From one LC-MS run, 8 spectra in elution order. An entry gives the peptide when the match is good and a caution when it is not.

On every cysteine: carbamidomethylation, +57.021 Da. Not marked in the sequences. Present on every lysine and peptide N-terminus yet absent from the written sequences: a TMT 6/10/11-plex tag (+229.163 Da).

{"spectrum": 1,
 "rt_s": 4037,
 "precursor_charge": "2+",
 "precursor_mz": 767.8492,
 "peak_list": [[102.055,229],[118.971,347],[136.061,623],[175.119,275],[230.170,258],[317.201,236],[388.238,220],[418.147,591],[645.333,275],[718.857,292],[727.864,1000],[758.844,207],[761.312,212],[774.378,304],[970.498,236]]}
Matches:
1. SAQEEITEY(+79.97)R, 0.95
What each peak is: 102.055 immonium E, 175.119 y1, 230.170 tag ion, 317.201 b1, 388.238 b2, 418.147 y2, 645.333 b4, 718.857 precursor-H3PO4++, 758.844 precursor-H2O++, 761.312 y5, 774.378 b5, 970.498 b7-H2O

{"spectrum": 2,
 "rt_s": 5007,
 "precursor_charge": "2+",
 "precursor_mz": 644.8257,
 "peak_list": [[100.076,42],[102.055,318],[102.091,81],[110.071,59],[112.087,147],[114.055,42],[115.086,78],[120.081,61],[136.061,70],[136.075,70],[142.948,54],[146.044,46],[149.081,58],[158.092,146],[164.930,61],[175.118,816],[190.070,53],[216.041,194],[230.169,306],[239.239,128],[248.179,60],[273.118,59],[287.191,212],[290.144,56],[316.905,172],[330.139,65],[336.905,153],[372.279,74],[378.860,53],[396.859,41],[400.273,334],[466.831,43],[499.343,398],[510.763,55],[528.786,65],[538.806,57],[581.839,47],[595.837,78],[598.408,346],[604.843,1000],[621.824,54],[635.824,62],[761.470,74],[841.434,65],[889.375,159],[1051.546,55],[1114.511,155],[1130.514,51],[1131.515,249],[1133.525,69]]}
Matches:
1. GIVVY(+79.97)TGDR, 0.98
What each peak is: 112.087 immonium R-NH3, 136.075 immonium Y, 158.092 y1-NH3, 175.118 y1, 216.041 immonium Y(ph), 230.169 tag ion, 273.118 y2-NH3, 287.191 b1, 290.144 y2, 330.139 y3-NH3, 372.279 a2, 400.273 b2, 499.343 b3, 595.837 precursor-H3PO4++, 598.408 b4, 635.824 precursor-H2O++, 841.434 b5, 889.375 y7

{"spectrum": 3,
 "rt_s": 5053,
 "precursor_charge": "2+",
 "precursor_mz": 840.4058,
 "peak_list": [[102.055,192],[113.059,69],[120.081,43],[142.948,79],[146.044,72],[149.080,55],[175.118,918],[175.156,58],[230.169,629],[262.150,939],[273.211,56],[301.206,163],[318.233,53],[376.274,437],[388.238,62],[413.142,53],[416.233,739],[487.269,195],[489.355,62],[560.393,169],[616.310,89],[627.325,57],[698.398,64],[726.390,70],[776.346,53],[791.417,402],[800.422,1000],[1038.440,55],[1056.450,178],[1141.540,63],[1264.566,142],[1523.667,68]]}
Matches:
1. ADAECY(+79.97)TALK, 0.90
2. ADAECYT(+79.97)ALK, 0.10
The doubt is over which residue is modified.
What each peak is, taking the likeliest candidate: 102.055 immonium E, 230.169 tag ion, 273.211 a1, 301.206 b1, 376.274 y1, 388.238 a2, 416.233 b2, 487.269 b3, 489.355 y2, 560.393 y3, 616.310 b4, 776.346 b5, 791.417 precursor-H3PO4++, 1264.566 y8

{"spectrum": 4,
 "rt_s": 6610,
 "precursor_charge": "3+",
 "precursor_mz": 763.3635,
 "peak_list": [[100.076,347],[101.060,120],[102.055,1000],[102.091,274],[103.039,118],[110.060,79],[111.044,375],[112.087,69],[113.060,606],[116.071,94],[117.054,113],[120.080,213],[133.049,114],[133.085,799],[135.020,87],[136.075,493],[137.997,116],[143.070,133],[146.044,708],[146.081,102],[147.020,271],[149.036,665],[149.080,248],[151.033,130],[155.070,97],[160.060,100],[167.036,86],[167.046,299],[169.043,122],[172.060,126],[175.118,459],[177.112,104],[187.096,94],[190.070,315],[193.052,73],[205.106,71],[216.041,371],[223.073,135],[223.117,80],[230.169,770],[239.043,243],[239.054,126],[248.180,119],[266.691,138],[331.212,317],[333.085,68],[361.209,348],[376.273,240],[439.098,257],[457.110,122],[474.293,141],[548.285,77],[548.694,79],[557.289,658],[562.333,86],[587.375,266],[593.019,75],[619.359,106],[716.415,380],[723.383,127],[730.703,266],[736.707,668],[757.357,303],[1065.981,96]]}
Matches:
1. MLLEY(+79.97)TDSSYDEKR, 0.75
2. MLLEYTDSSY(+79.97)DEKR, 0.10
3. MLLEYT(+79.97)DSSYDEKR, 0.10
The doubt is over which residue is modified.
What each peak is, taking the likeliest candidate: 102.055 immonium E, 112.087 immonium R-NH3, 136.075 immonium Y, 175.118 y1, 216.041 immonium Y(ph), 230.169 tag ion, 266.691 y2++, 331.212 y3++, 361.209 b1, 474.293 b2, 548.285 y7-H2O++, 557.289 y7++, 587.375 b3, 716.415 b4, 730.703 precursor-H3PO4+++, 757.357 precursor-H2O+++

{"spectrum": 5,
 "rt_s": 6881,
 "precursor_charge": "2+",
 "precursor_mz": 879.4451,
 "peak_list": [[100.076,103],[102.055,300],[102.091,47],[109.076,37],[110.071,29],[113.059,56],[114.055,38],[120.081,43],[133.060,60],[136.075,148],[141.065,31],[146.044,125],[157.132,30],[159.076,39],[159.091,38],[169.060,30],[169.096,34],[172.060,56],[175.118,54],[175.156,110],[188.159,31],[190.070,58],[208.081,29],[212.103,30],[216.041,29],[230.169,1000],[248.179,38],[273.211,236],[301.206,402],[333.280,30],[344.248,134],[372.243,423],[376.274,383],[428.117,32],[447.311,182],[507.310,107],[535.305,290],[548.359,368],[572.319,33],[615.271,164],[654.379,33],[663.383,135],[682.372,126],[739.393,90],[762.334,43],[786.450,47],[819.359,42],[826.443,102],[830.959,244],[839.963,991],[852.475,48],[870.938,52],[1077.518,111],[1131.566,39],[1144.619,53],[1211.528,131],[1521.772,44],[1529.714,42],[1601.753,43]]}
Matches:
1. AAYFGIY(+79.97)DTAK, 0.80
2. AAY(+79.97)FGIYDTAK, 0.20
The doubt is over which residue is modified.
What each peak is, taking the likeliest candidate: 120.081 immonium F, 136.075 immonium Y, 216.041 immonium Y(ph), 230.169 tag ion, 273.211 a1, 301.206 b1, 344.248 a2, 372.243 b2, 376.274 y1, 447.311 y2, 507.310 a3, 535.305 b3, 548.359 y3, 654.379 a4, 663.383 y4, 682.372 b4, 739.393 b5, 852.475 b6, 870.938 precursor-NH3++

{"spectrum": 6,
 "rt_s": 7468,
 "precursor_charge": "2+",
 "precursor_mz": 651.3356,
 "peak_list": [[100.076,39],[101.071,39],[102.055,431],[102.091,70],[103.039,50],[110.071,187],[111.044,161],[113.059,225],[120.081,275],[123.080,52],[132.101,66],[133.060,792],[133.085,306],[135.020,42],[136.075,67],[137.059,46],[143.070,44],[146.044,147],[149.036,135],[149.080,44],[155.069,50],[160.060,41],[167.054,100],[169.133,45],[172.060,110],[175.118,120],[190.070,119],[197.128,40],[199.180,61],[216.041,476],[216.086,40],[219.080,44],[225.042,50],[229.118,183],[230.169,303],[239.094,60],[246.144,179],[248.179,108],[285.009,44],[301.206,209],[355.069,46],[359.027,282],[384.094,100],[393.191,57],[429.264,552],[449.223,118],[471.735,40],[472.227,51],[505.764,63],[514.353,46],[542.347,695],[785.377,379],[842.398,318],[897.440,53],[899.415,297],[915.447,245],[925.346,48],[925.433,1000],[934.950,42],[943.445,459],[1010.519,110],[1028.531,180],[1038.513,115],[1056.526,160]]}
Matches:
1. AQLY(+79.97)GTLLN, 0.99
What each peak is: 101.071 immonium Q, 133.060 y1, 136.075 immonium Y, 216.041 immonium Y(ph), 229.118 y2-NH3, 230.169 tag ion, 246.144 y2, 301.206 b1, 429.264 b2, 514.353 a3, 542.347 b3, 785.377 b4, 842.398 b5, 915.447 a6, 925.433 b6-H2O, 943.445 b6, 1028.531 a7, 1038.513 b7-H2O, 1056.526 b7

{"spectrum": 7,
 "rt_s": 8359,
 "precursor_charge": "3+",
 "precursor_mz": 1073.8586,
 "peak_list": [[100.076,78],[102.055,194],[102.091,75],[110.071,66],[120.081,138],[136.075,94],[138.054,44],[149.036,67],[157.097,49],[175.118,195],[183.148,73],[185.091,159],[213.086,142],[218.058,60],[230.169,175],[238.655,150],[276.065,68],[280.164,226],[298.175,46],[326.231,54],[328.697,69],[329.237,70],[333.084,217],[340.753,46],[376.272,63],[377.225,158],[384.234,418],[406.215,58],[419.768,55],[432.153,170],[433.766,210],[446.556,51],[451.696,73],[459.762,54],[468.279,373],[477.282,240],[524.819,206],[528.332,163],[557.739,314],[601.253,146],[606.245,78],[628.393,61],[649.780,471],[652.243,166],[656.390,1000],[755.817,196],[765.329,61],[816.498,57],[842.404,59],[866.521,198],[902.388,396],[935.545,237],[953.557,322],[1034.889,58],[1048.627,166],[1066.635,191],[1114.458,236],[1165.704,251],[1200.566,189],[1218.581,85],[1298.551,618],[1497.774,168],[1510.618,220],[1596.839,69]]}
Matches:
1. VAQQPLSLVGCDVLPDPSPDHLY(+79.97)SFR, 0.99
What each peak is: 110.071 immonium H, 120.081 immonium F, 136.075 immonium Y, 157.097 VG internal, 175.118 y1, 185.091 PS internal, 213.086 PD internal, 218.058 GC internal, 230.169 tag ion, 276.065 CD internal, 280.164 PLS-H2O internal, 298.175 PLS internal, 329.237 b1, 333.084 GCD internal, 432.153 VGCD internal, 451.696 y6++, 528.332 b3, 557.739 y8++, 601.253 y9++, 628.393 a4, 649.780 y10++, 652.243 y4, 656.390 b4, 755.817 y12++, 765.329 y5, 866.521 b6, 902.388 y6, 935.545 b7-H2O, 953.557 b7, 1048.627 b8-H2O, 1066.635 b8, 1114.458 y8, 1165.704 b9, 1298.551 y10, 1497.774 b12, 1510.618 y12, 1596.839 b13

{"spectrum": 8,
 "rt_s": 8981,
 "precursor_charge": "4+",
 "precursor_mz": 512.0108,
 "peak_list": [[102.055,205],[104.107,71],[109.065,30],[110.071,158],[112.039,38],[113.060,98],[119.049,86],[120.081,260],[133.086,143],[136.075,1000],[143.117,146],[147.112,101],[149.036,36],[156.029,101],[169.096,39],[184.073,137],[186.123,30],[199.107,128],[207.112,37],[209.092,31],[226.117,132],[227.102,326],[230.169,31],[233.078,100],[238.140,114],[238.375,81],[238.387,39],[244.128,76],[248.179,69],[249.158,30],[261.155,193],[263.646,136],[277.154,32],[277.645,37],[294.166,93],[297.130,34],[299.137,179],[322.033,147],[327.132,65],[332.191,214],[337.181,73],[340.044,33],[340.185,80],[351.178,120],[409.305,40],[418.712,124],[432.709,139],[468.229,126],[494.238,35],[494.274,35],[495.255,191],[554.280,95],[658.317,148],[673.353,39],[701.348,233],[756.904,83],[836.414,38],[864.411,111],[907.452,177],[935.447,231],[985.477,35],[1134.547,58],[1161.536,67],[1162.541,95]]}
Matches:
1. ISIPFRS(+79.97)AY(+79.97)SASK, 0.15
2. ISIPFRSAY(+79.97)SAS(+79.97)K, 0.10
3. ISIPFRS(+79.97)AYSAS(+79.97)K, 0.10
4. IS(+79.97)IPFRSAY(+79.97)SASK, 0.05
The doubt is over which residue is modified.
What each peak is, taking the likeliest candidate: 120.081 immonium F, 136.075 immonium Y, 230.169 tag ion, 432.709 y5++, 468.229 y6++, 864.411 y5, 935.447 y6

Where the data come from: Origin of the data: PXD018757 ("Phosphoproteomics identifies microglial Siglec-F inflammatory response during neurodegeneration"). Source organism: Mus musculus. Phosphoproteomics of mouse models of neurodegeneration (CK-p25, 5XFAD, Tau P301S) in hippocampus and cortex, compared with wild-type or control mice. TMT-multiplexed peptides were enriched for phosphotyrosine, MAPK/CDK substrate motifs or global phosphopeptides. Urea lysis, trypsin digestion, TMT 6/10-plex labelling, pTyr IP plus IMAC, pSer/pThr motif IP, high-pH fractionation, Fe-NTA; nanoLC-MS/MS on Q Exactive Plus/HF-X Orbitrap, HCD. Sample conditions: method: TMT labelled, phosphopeptide enrichment, LC-MS/MS; extract: phosphotyrosine enrichment. Proteins were proteolysed with trypsin. Precursor fragmentation: HCD.